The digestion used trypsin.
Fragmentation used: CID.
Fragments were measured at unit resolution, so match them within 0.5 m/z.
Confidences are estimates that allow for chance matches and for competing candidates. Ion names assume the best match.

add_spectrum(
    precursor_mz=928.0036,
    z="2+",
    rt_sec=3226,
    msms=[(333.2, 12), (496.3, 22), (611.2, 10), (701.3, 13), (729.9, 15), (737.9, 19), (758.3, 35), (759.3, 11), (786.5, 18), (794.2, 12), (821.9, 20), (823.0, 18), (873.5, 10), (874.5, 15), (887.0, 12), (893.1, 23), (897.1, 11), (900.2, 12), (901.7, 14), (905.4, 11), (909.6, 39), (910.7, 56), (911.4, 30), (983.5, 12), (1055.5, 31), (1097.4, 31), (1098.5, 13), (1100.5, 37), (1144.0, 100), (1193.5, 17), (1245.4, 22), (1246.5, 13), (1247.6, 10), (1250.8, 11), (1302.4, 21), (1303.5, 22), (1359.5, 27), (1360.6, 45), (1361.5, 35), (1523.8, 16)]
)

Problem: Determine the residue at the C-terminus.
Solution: Residue: lysine (K).

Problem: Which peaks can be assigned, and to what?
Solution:
m/z 758.3: y8
m/z 1097.4: b11
m/z 1359.5: y14
m/z 1245.4: y12
m/z 496.3: b5
m/z 1302.4: y13
m/z 821.9: y17 2+
m/z 786.5: y16 2+
m/z 729.9: y15 2+
m/z 1246.5: y12 iso1
m/z 701.3: y7
m/z 1098.5: b11 iso1
m/z 333.2: y3
m/z 759.3: y8 iso1

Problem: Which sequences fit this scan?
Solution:
* IVALVGGPC[+57.0215]TEGPGTIVSK (99%)

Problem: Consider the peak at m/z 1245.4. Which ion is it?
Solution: Peak m/z 1245.4 -> y12: the last 12 residues (PCTEGPGTIVSK), charge 1+.